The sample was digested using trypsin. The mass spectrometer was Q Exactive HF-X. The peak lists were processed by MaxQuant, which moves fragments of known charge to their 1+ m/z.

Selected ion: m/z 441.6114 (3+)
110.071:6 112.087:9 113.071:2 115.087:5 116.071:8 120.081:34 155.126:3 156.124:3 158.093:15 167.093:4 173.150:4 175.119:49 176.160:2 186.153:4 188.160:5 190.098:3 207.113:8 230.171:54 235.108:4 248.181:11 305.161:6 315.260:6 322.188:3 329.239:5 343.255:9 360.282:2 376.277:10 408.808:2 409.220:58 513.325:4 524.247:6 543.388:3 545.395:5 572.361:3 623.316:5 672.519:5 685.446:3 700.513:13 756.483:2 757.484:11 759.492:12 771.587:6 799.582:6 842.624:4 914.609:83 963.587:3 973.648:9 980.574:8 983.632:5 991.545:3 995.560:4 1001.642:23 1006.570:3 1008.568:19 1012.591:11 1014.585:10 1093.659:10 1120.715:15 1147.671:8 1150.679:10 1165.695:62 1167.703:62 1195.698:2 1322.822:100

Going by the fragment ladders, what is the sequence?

Taking the precursor at m/z 441.6114 with its charge of 3+, we get a neutral mass of 1321.812 Da.

With water plus a proton (19.018) as the starting point, the y ladder from the C-terminus reads:
y1 175.119: +156.101 = R
y2 322.188: +147.069 = F
y3 409.220: +87.032 = S
y4 524.247: +115.027 = D
y5 623.316: +99.069 = V
y6 980.574: +357.258 = K(+229.16)
Spacing between the final y ion and MH+: 342.25 = L/I with the terminal +229.16

The b ladder begins at 1.007 (a proton) and is read from the N-terminus:
b1 343.255: +342.248 = L/I with the terminal +229.16
b2 700.513: +357.258 = K(+229.16)
b3 799.582: +99.069 = V
b4 914.609: +115.027 = D
b5 1001.642: +87.033 = S
MH+ minus water minus the last b ion: 303.17 = a gap consistent with F + R

Matched peptide: (tmt)-LK(tmt)VDSFR. Calculated mass: 1321.812 Da. Note that the steps do not separate L from I.

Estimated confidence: confident
Identified fragments:
112.09	imm(R-NH3)
120.08	imm(F)
158.09	y1-NH3
175.12	y1
230.17	tag ion
305.16	y2-NH3
315.26	a1
322.19	y2
343.26	b1
409.22	y3
524.25	y4
572.36	int. K(tmt)VD
623.32	y5
672.52	a2
700.51	b2
771.59	a3
799.58	b3
914.61	b4
973.65	a5
980.57	y6
983.63	b5-H2O
1001.64	b5
1322.82	parent